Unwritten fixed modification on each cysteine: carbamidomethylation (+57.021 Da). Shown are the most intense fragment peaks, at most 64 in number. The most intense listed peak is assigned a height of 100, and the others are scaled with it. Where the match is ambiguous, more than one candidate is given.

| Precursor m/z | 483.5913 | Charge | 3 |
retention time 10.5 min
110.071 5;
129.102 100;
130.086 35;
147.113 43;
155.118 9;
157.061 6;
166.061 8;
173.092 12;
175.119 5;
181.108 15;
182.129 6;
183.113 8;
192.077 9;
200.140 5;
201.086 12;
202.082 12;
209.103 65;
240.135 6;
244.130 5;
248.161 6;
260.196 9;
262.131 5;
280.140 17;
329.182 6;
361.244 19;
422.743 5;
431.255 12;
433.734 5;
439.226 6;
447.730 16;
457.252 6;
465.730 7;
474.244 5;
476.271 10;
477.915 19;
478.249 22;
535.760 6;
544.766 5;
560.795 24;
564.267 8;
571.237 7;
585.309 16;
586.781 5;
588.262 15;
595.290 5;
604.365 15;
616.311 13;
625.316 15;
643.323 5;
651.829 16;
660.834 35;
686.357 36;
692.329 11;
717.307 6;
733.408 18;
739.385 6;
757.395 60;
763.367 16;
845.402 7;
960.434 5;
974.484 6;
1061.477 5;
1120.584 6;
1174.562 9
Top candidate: KAESGDKEKDTLK, confident
Chemical formula: C60H105N17O24; Error: +0.2 ppm; Explained intensity: 56%; Backbone bonds with an ion: 10 of 12; From protein: SAFB-like transcription modulator (SLTM, Q9NWH9); Protein positions: 327-339; Measured neutral mass: 1447.752 Da; Stretches of unproven order: S4-D6
Assignments: [(129.102, "y1-H2O"), (147.113, "y1"), (130.086, "y1-NH3"), (660.834, "y12^2"), (560.795, "y10^2"), (478.249, "b9-H2O^2"), (477.915, "parent-NH3^3"), (361.244, "y3"), (733.408, "y6"), (651.829, "b12^2"), (604.365, "y5"), (588.262, "b6"), (625.316, "y11^2"), (616.311, "y11-H2O^2"), (201.086, "internal AE"), (431.255, "y7^2"), (173.092, "internal AE-CO"), (476.271, "y4"), (260.196, "y2"), (183.113, "b2-NH3"), (571.237, "b6-NH3"), (845.402, "b8"), (182.129, "b2-H2O"), (535.760, "b10-H2O^2"), (329.182, "b3"), (1120.584, "y10"), (595.290, "b11^2"), (244.130, "internal DK"), (200.140, "b2"), (422.743, "y7-NH3^2"), (544.766, "b10^2")]

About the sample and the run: Sample origin: Homo sapiens. The sample: clinical group: histologically normal; time: adult; material: ovary; extract: SDS-PAGE gel protein fractionation; method: gel fractionation, LTQ Orbitrap Elite; fraction: 07. Protease for the digest: trypsin. The technique used to fragment the peptides was HCD.